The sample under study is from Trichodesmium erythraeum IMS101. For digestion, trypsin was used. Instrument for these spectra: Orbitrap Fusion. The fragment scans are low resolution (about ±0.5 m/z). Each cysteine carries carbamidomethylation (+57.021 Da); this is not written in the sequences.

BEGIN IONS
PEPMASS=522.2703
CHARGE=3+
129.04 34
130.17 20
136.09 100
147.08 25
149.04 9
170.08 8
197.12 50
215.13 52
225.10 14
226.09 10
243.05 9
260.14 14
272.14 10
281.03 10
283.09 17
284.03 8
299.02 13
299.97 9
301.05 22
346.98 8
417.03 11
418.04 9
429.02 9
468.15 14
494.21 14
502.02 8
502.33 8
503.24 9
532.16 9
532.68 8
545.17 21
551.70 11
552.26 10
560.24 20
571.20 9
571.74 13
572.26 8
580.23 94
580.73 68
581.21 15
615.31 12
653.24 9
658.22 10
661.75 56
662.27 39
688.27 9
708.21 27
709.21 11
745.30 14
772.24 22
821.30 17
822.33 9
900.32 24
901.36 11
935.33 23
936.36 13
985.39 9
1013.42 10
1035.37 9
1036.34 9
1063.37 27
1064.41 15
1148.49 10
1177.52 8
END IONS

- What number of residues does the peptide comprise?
  13 amino acid residues.

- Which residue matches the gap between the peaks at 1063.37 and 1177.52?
  Delta = 114.15; match: asparagine (N) (residue mass 114.04).

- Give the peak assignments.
  147.08 [y_1+ +K] | 260.14 [y_2+ +L] | 502.33 [y_4+ +NQ] | 615.31 [y_5+ +I] | 494.21 [y_8++ +RTD] | 551.70 [y_9++ +D] | 580.23 [y_10++ +G] | 661.75 [y_11++ +Y] | 243.05 [b_2+ +EI] | 1063.37 [b_9+] | 532.16 [b_9++] | 1177.52 [b_10+ +N] | 129.04 [y_1-H2O+] | 225.10 [b_2-H2O+] | 560.24 [b_5-H2O+] | 215.13 [a_2+] | 136.09 [imm. Y] | 1064.41 [b_9+ M+1]

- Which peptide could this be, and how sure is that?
  EIYGDRTDINQLK
Probability correct: 99%
Could also be: none in contention